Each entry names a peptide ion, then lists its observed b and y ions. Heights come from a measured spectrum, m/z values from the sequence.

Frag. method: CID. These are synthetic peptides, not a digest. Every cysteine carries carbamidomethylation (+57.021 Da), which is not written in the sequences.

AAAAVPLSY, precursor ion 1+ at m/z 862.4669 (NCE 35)
269.113|20 [y2] 285.156|20 [b4] 382.197|10 [y3] 384.224|100 [b5] 479.250|1000 [y4]
481.277|10 [b6] 578.318|40 [y5] 594.361|80 [b7] 649.356|20 [y6] 681.393|270 [b8]
720.393|10 [y7]

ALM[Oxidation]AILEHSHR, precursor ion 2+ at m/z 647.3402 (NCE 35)
312.178|83 [y2] 332.164|83 [b3] 399.210|167 [y3] 403.201|208 [b4] 481.762|42 [y8++]
516.285|208 [b5] 536.269|375 [y4] 555.280|417 [y9++] 560.284|83 [b10++] 611.822|83 [y10++]
629.369|1000 [b6] 665.311|292 [y5] 758.412|83 [b7] 778.395|625 [y6] 891.480|167 [y7]
895.471|125 [b8] 962.517|167 [y8] 982.503|83 [b9] 1119.562|125 [b10]

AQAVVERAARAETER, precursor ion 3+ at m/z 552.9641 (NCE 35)
175.119|235 [y1] 200.103|206 [b2] 271.140|177 [b3] 370.208|59 [b4] 381.199|29 [y6++]
405.209|206 [y3] 416.717|29 [y7++] 452.236|147 [y8++] 526.802|177 [b10++] 530.286|676 [y9++]
534.252|59 [y4] 562.320|29 [b11++] 598.320|59 [b6] 605.289|265 [y5] 626.841|412 [b12++]
644.342|118 [y11++] 677.365|177 [b13++] 693.876|118 [y12++] 729.395|441 [y13++] 741.887|1000 [b14++]
754.421|88 [b7]

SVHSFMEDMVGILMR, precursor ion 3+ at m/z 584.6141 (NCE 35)
175.119|73 [y1] 187.108|12 [b2] 266.667|24 [y4++] 295.178|24 [y5++] 306.159|329 [y2]
324.167|24 [b3] 344.712|98 [y6++] 409.679|49 [b7++] 410.233|85 [y7++] 411.199|37 [b4]
419.243|366 [y3] 467.192|73 [b8++] 532.328|219 [y4] 532.712|573 [b9++] 558.267|195 [b5]
589.349|1000 [y5] 610.757|256 [b11++] 667.299|207 [b12++] 671.322|73 [y11++] 688.417|232 [y6]
689.308|85 [b6] 714.838|49 [y12++] 723.841|659 [b13++] 783.367|195 [y13++] 789.362|219 [b14++]
818.350|98 [b7] 819.458|183 [y7] 832.901|24 [y14++] 933.377|110 [b8] 934.485|61 [y8]
1064.418|183 [b9] 1220.507|24 [b11]